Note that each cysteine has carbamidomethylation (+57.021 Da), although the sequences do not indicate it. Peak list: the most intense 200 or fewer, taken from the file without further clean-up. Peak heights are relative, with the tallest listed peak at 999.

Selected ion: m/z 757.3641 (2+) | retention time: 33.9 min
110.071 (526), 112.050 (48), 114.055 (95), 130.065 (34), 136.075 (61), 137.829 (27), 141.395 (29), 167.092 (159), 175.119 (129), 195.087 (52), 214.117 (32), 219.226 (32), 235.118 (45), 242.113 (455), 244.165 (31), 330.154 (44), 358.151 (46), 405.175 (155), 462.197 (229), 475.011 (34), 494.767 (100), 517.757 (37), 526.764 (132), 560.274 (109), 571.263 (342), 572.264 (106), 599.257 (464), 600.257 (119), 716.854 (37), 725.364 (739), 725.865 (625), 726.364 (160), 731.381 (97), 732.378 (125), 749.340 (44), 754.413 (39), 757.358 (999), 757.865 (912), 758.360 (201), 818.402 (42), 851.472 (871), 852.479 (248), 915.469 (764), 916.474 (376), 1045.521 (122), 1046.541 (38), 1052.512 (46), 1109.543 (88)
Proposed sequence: (ac)-AQYGHPSPLGM(ox)AAR
Estimated confidence: 99%
Mods: acetylation on the N-terminus and oxidation on M11
Chemical formula: C65H100N20O20S
Calculated monoisotopic mass: 1512.7143 Da
Backbone bonds with an ion: 8 of 13
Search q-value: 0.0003
Protein match: Ubiquitin-associated and SH3 domain-containing protein B (UBASH3B, Q8TF42)
Location: 2-15
Protein's organism: Homo sapiens
Precursor neutral mass: 1512.714 Da
Fragment assignments: y1 +R (175.119), y7 (731.381), y8 +S (818.402), y9 +P (915.469), y10 +H (1052.512), y10++ (526.764), y11 +G (1109.543), b1 +(ac)-A (114.055), b2 +Q (242.113), b3 +Y (405.175), b4 +G (462.197), b5 +H (599.257), y8-CH4SO (754.413), y9-CH4SO (851.472), y10-CH4SO++ (494.767), y10-H2O++ (517.757), a2 (214.117), a5 (571.263), p-CH4SO++ (725.364), p++ (757.358), int. GH-CO (167.092), int. GH (195.087), int. HP (235.118), int. YGH (358.151), immonium H (110.071), immonium Y (136.075), a5 iso1 (572.264), b5 iso1 (600.257), p-CH4SO++ iso1 (725.865), p-CH4SO++ iso2 (726.364), p++ iso1 (757.865), p++ iso2 (758.360), y9-CH4SO iso1 (852.479), y9 iso1 (916.474)

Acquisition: Taxon: Homo sapiens. Experimental condition: strain: M9-ENL1; material: cell lysate; extract: neutravidin pull-down with biotinylated micheliolide probe. Proteins were digested with trypsin. Precursors were fragmented using HCD; instrument: Q Exactive Plus.